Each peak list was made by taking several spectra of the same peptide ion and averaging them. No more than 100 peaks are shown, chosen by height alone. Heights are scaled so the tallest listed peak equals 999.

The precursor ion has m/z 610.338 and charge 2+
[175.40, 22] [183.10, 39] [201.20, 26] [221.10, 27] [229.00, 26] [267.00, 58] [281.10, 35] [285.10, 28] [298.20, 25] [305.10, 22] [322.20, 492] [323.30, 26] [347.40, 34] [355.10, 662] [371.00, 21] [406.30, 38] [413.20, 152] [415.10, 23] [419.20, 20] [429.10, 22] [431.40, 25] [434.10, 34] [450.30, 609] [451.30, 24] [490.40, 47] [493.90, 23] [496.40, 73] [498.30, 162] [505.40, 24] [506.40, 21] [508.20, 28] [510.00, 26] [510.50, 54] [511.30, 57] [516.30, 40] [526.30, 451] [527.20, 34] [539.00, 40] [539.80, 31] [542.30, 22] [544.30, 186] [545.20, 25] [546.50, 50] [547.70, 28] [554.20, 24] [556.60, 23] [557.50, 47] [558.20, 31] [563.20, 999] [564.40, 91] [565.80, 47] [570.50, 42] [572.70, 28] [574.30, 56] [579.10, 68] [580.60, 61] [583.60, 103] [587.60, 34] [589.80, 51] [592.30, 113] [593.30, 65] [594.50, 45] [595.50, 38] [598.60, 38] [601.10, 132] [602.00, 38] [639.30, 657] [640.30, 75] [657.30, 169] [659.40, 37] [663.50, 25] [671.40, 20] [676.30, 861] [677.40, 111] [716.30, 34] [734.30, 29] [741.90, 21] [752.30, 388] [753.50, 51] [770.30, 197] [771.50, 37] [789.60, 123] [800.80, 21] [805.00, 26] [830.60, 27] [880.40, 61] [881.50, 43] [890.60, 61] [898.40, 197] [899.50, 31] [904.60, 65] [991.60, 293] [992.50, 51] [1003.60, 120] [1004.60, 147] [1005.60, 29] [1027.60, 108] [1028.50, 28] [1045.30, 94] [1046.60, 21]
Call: EVSDIILQFR
ID confidence: 99%
Formula: C55H90N14O17
Calculated mass: 1218.6608 Da
From protein: Serine/threonine-protein kinase tor2 (tor2, Q9Y7K2)
Protein positions: 253-262
Order not fixed by the main ion series: E1-V2, S3-D4
Assignments: b2 = 229.00, y2 = 322.20, b4-18 = 413.20, y3 = 450.30, y3 isotope = 451.30, b5-18 = 526.30, b5-18 isotope = 527.20, b5 = 544.30, y4 = 563.20, p-18(2+) = 601.10, b6-18 = 639.30, b6-18 isotope = 640.30, b6 = 657.30, y5 = 676.30, y5 isotope = 677.40, b7-18 = 752.30, b7 = 770.30, y6 = 789.60, b8-18 = 880.40, b8 = 898.40, b8 isotope = 899.50, y8 = 991.60, y8 isotope = 992.50, b9-18 = 1027.60, b9 = 1045.30

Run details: Derived from Schizosaccharomyces pombe. Fragmented by CID. Fragment masses are of low resolution, good to about 0.5 m/z.